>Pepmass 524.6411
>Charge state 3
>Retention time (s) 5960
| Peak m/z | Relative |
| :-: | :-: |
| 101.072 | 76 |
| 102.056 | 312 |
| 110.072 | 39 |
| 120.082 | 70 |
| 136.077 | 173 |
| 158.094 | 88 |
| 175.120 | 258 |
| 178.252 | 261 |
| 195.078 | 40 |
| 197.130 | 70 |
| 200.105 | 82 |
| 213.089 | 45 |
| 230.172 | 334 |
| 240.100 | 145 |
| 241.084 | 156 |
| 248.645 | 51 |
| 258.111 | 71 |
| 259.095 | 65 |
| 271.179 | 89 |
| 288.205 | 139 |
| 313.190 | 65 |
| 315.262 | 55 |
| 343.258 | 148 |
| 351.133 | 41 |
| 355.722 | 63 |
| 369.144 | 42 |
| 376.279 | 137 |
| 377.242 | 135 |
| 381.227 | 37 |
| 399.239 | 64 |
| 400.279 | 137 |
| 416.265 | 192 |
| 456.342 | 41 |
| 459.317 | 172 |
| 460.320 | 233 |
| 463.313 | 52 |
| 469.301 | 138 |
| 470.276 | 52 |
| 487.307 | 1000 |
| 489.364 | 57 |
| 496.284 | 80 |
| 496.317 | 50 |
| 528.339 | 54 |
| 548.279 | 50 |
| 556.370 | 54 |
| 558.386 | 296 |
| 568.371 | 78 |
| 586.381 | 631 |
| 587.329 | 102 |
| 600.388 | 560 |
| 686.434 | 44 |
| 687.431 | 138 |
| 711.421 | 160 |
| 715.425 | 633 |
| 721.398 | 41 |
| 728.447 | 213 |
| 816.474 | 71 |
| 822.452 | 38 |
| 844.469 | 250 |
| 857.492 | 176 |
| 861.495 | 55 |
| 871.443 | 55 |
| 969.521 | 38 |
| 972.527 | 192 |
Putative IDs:
* (+229.16)-IGSVEEQLAQLR | 99%
Mods: a TMT 6/10/11-plex tag on the N-terminus
Precursor error: +8.5 ppm
Matched intensity: 76%
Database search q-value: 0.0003
Cleavage: one end was not made by the enzyme
Peaks accounted for: b3 487.307, b5 715.425, b4 586.381, y5 600.388, whole tag 230.172, Imm-E 102.056, a4 558.386, y1 175.120, b6 844.469, y6 728.447, y3 416.265, b7 972.527, y7 857.492, a3 459.317, y6-NH3 711.421, EE-H2O internal 241.084, b1 343.258, EQ-H2O internal 240.100, y2 288.205, a5 687.431, b3-H2O 469.301, b2 400.279, y2-NH3 271.179, y1-NH3 158.094, AQ internal 200.105, b4-H2O 568.371, Imm-Q 101.072, a6 816.474, EQ internal 258.111, EE internal 259.095, QLA internal 313.190, y3-NH3 399.239, a1 315.262, y4-NH3 470.276

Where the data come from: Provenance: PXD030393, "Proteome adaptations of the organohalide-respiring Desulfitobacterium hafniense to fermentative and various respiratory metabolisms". This sample is of Desulfitobacterium hafniense DCB-2 origin. Sample details: strain: DCB-2; material: cells; extract: OFF-Gel peptide fraction; fraction: 02. Protein cleavage by trypsin. How were the spectra acquired? On Orbitrap Fusion Lumos, using HCD.